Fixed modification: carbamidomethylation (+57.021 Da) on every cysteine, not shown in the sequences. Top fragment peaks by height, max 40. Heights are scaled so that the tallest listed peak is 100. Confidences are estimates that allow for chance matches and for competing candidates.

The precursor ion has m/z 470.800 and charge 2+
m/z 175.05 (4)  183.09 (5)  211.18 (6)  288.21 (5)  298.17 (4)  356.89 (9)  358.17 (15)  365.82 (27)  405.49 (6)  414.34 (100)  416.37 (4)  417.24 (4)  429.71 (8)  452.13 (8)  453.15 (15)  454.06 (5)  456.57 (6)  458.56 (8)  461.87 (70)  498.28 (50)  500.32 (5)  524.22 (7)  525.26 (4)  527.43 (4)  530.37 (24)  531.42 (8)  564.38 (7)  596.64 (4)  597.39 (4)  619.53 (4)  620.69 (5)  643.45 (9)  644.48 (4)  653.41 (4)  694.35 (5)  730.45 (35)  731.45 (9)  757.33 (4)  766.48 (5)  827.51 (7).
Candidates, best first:
  LPSLNKLR (99%)
Chemical formula: C42H77N13O11
Matched intensity: 66%
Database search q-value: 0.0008
Protein match: Acidic leucine-rich nuclear phosphoprotein 32 family member E (Anp32e, Q5XIE0)
Order taken from the database: none
Annotated peaks:
ion	m/z
y1	175.05
y2	288.21
y3	416.37
y4	530.37
y5	643.45
y6	730.45
y6++	365.82
y7	827.51
y7++	414.34
b2	211.18
b3	298.17
b5	525.26
b6	653.41
b7	766.48
y6-H2O++	356.89
a2	183.09
prec-H2O++	461.87
y4 iso1	531.42
y5 iso1	644.48
y6 iso1	731.45

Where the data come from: Organism of origin: Rattus norvegicus. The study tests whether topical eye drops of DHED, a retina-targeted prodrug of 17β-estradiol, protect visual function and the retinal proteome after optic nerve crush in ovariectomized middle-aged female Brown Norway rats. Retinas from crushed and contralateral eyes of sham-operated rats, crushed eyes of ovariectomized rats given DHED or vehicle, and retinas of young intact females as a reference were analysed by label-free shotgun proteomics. The sample: strain: Brown Norway; material: retina. Enzyme used for proteolysis: trypsin. Instrument = LTQ Orbitrap Velos. Fragment m/z values are accurate only to about 0.5.